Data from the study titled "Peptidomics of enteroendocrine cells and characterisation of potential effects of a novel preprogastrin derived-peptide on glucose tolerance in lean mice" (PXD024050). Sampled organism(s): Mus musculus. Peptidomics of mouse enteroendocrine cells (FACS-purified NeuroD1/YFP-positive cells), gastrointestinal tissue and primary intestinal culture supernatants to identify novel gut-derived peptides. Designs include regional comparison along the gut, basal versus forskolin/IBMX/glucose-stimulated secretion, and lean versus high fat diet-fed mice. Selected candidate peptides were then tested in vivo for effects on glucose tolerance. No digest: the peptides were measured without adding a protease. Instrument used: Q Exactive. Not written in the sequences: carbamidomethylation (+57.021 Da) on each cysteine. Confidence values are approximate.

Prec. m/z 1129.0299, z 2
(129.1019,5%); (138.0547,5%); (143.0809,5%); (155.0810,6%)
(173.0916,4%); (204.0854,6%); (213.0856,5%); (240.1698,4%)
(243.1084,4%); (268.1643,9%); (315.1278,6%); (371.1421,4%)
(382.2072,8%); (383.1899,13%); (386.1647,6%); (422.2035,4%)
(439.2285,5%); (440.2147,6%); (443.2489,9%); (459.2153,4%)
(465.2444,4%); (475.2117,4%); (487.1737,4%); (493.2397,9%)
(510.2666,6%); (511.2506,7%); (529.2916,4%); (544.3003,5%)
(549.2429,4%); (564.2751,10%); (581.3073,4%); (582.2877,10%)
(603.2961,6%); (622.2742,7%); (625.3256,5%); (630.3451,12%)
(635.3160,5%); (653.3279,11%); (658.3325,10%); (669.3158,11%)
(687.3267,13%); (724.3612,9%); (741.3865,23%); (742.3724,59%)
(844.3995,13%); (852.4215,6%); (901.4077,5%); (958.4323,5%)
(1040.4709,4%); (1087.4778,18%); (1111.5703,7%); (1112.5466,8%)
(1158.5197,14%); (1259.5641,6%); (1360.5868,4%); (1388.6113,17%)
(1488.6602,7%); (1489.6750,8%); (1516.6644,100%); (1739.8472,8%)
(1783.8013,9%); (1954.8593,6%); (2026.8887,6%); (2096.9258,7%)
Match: RLQMEGEGGEATEQPGLNGAAAA (confident)
Modified residues: none
Calculated monoisotopic mass: 2256.0441 Da
Precursor error: +0.5 ppm
Intensity explained: 52%
From protein: EF-hand domain-containing protein D2 (Efhd2, Q9D8Y0)
Organism: Mus musculus
Neutral mass: 2256.045 Da
Annotation:
143.0809  y2-H2O
155.0810  internal PG
173.0916  internal AT
243.1084  internal NGA
268.1643  internal PGL
315.1278  internal GGEA
382.2072  internal PGLN
439.2285  internal PGLNG
510.2666  internal PGLNGA
529.2916  b4
658.3325  b5
724.3612  y9-NH3
741.3865  y9
844.3995  b7
852.4215  y10-NH3
901.4077  b8
958.4323  b9
1040.4709  b21-NH3++
1087.4778  b10
1158.5197  b11
1259.5641  b12
1388.6113  b13
1488.6602  a14
1489.6750  a14 isotope
1516.6644  b14
1783.8013  b17
1954.8593  b19
2096.9258  b21